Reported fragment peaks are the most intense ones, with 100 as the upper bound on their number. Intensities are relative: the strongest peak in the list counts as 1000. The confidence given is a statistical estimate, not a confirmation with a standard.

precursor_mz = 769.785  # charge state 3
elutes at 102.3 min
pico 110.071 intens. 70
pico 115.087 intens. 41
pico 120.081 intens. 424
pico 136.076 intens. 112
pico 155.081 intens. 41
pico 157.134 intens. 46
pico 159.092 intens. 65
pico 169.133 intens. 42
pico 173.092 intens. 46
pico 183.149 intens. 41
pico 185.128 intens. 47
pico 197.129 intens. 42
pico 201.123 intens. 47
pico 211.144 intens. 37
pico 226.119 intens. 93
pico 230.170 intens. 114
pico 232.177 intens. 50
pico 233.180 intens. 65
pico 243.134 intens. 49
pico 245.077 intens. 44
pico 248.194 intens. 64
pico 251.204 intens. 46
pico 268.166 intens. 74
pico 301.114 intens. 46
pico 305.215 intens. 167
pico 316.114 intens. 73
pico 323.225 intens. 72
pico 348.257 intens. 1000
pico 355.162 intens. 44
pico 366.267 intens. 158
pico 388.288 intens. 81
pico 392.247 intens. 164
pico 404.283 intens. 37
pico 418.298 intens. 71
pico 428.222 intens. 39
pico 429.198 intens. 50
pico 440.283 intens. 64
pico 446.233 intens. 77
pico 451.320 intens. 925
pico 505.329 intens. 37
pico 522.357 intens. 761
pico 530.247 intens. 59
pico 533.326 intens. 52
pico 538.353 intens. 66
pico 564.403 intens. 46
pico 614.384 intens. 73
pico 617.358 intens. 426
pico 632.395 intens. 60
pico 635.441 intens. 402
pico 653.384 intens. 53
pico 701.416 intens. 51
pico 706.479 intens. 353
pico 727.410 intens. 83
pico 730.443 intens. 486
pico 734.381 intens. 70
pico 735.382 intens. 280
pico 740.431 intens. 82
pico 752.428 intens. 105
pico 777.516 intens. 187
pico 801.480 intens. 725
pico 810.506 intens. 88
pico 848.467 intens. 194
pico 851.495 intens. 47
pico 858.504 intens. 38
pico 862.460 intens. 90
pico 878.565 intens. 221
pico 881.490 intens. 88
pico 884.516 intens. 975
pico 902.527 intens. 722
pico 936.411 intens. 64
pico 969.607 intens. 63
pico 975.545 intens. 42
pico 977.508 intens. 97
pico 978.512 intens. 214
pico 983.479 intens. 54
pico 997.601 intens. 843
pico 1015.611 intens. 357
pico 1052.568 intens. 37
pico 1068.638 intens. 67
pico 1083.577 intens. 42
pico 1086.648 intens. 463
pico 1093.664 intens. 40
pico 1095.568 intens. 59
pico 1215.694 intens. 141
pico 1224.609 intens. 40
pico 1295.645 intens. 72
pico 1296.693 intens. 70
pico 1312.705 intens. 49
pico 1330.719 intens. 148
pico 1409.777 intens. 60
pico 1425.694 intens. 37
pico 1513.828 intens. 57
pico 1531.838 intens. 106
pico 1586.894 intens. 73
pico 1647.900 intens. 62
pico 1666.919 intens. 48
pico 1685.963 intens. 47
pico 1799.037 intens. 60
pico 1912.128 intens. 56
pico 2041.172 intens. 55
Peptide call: (tmtpro)-SPQLATLAEDVTAALAK(tmtpro)
Chance of being right: 0.99
Not ruled out: none close
PTMs: a TMTpro tag on the N-terminus and a TMTpro tag on K17
Chemical formula: C90[13C]14H177N21[15N]4O32
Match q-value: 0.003
Precursor neutral mass: 2306.333 Da
Specificity: one end was not made by the enzyme
Stretches of unproven order: P2-Q3
Fragment assignments: int(AT-H2O) 155.081 | int(LA-CO) 157.134 | int(AT) 173.092 | int(LA) 185.128 | int(VT) 201.123 | int(PQ) 226.119 | int(ED) 245.077 | tag ion 305.215 | int(AED) 316.114 | b1 392.247 | int(LAED) 429.198 | y1 451.320 | y2-NH3 505.329 | y2 522.357 | b3 617.358 | y3 635.441 | y4 706.479 | b4 730.443 | y5 777.516 | b5 801.480 | y6 878.565 | b6-H2O 884.516 | b6 902.527 | b7-H2O 997.601 | b7 1015.611 | b8-H2O 1068.638 | b8 1086.648 | b9 1215.694 | b10-H2O 1312.705 | b10 1330.719

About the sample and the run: Derived from Rattus norvegicus. Conditions of this sample: material: hippocampus; time: aged (70 weeks old at start); tmt mix: ethanol gavage and water gavage rats; fraction: 9. Proteins were digested with trypsin. Which instrument? Q Exactive HF.